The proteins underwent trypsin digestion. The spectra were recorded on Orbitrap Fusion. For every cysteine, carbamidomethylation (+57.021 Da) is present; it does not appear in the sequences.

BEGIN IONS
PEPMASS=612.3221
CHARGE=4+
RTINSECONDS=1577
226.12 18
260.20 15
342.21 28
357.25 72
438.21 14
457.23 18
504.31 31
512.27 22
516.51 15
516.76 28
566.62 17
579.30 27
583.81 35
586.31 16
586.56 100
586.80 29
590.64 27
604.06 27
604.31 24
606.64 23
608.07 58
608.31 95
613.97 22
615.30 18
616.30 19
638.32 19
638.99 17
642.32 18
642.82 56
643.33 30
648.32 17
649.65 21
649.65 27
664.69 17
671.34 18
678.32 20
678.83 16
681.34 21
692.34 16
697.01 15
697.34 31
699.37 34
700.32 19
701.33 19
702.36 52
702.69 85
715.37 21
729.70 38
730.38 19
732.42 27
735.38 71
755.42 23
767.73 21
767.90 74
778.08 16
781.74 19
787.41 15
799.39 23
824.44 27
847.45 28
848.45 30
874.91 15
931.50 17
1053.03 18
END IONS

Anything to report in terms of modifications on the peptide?
Modifications to report: none.

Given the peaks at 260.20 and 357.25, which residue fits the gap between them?
A residue mass of 97.05, that of proline (P), matches the observed gap of 97.05.

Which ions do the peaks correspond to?
260.20 y2, 357.25 y3, 504.31 y4, 732.42 y6, 847.45 y7, 642.82 y11^2, 699.37 y12^2, 767.90 y13^2, 512.27 y13^3, 824.44 y14^2, 1053.03 y18^2, 702.36 y18^3, 735.38 y19^3, 778.08 y20^3, 583.81 y20^4, 342.21 b3, 700.32 b6, 799.39 b7, 615.30 b16^3, 648.32 b17^3, 697.34 b18^3, 729.70 b19^3, 226.12 b2-NH3, 516.76 b9-NH3^2, 608.07 prec-NH3^4, 438.21 internal HGDK, 608.31 prec-NH3^4 iso1, 702.69 y18^3 iso1, 848.45 y7 iso1

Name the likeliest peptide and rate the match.
NKVDENVIHIHGDKDEVFPIK (confident)